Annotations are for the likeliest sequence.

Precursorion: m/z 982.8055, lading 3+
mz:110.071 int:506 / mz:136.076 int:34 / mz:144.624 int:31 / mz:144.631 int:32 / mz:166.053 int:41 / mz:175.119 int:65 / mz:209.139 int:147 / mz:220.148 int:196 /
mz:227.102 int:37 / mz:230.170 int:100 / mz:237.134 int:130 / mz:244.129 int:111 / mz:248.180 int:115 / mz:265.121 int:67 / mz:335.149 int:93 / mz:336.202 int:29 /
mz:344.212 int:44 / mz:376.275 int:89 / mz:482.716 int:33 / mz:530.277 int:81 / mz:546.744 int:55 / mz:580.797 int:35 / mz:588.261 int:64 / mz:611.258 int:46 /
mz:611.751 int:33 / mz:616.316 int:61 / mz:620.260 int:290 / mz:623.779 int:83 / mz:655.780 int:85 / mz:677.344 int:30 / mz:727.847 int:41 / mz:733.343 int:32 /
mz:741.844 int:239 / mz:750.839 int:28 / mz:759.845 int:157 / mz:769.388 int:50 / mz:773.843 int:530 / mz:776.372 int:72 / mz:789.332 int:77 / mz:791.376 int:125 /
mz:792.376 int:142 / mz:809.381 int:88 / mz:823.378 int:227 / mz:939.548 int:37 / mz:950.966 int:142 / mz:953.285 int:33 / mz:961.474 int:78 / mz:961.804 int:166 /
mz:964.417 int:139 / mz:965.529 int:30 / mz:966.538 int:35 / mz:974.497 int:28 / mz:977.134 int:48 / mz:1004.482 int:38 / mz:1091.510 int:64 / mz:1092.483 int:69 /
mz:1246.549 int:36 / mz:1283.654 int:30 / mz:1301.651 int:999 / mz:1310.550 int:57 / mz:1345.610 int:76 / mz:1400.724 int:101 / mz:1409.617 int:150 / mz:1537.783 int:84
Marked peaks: 175.119 is y1 | 335.149 is y2 | 776.372 is y6 | 1004.482 is y8 | 1091.510 is y9 | 1301.651 is y11 | 1400.724 is y12 | 1537.783 is y13 | 769.388 is y13^2+ | 344.212 is b1 | 530.277 is b3 | 677.344 is b4 | 792.376 is b5 | 964.417 is b7 | 1092.483 is b8 | 1310.550 is b10 | 1409.617 is b11 | 773.843 is b12^2+ | 823.378 is b13^2+ | 1246.549 is b10-CH4SO | 961.474 is precursor-CH4SO^3+ | 977.134 is precursor-NH3^3+ | 209.139 is int(VH-CO) | 237.134 is int(VH) | 336.202 is int(VHV) | 110.071 is imm. H | 230.170 is cleaved tag | 961.804 is precursor-CH4SO^3+ isotope
Proposed sequence: [TMT6plex]-NADFDGDQM[Oxidation]AVHVPLSVEAQIEC[Carbamidomethyl]R, probability 0.99
Elemental formula: C121[13C]4H197N34[15N]O43S2 | Monoisotopic mass: 2945.3850 Da | Matched intensity: 61% | Bond coverage: 15 of 23 | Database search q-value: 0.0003 | Source protein: DNA-directed RNA polymerase subunit beta' (rpoC, A0A6P1ZI03) | Residues: 464-487 | Organism: Oceanidesulfovibrio marinus | Measured neutral mass: 2945.395 Da | Specificity: one end was not made by the enzyme | Order taken from the database: A2-D3, G6-D7, M9-A10, P14-L15, V17-E18, A19-E22

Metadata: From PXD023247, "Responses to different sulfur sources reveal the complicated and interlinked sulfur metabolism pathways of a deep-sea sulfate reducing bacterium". Source organism: Oceanidesulfovibrio marinus. Conditions of this sample: run type: fraction series; strain: CS1; material: cells. The digesting enzyme was trypsin. Note that the data were acquired on Q Exactive Plus with HCD fragmentation.